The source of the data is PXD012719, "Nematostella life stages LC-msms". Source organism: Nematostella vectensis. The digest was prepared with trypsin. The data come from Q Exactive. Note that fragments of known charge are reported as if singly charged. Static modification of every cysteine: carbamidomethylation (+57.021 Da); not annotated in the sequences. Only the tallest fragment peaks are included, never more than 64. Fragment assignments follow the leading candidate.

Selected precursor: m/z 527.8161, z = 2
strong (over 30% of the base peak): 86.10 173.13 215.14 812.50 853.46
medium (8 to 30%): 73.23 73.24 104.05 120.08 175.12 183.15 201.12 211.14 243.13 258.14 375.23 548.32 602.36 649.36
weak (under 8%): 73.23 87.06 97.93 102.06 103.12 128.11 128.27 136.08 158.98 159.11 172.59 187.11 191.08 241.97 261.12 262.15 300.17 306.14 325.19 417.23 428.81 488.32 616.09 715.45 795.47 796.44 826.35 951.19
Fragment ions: {"y7+": 812.50, "int. IS-CO": 173.13, "L/I immonium": 86.10, "a2+": 215.14, "int. PL-CO": 183.15, "y5+": 602.36, "int. IS": 201.12, "b2+": 243.13, "int. PL": 211.14, "y1+": 175.12, "y3+": 375.23, "y6+": 715.45, "int. PLN": 325.19, "y7-NH3+": 795.47, "y4+": 488.32, "E immonium": 102.06, "N immonium": 87.06, "y2+": 262.15}
Peptide call: LEPLNLISR (99%)
Mods: none
Chemical formula: C47H83N13O14
Theoretical neutral mass: 1053.6182 Da
Precursor error: -0.6 ppm
Neutral mass: 1053.618 Da